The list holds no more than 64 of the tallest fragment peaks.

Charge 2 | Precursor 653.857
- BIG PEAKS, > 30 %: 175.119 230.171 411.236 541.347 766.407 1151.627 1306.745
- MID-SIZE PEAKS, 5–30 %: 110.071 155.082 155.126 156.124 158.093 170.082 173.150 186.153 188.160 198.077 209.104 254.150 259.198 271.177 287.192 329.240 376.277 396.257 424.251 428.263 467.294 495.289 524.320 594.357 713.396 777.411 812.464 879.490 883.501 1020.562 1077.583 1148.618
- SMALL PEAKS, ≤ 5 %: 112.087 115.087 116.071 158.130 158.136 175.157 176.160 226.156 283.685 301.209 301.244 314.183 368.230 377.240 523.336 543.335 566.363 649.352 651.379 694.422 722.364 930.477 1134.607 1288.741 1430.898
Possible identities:
  (tmt)-FTGNQIQNR (confidence 90%)
Modifications: a TMT 6/10/11-plex tag on the N-terminus; Molecular formula: C53[13C]4H92N17[15N]O17; Calculated monoisotopic mass: 1305.6992 Da; Backbone bonds with an ion: 4 of 8; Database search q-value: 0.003; Species: Homo sapiens; Observed mass: 1305.699 Da
Identified fragments: 230.17 (tag ion), 175.12 (y1), 158.09 (y1-NH3), 777.41 (b5), 112.09 (immonium R-NH3), 649.35 (b4), 930.48 (y8), 377.24 (b1)

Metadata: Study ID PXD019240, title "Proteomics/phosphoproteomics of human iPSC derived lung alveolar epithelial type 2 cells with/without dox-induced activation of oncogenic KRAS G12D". Biological source: Homo sapiens. Protease: trypsin. The mass spectrometer used for acquisition was Q Exactive HF-X. Charge deconvolution was applied to those fragments whose charge was readable.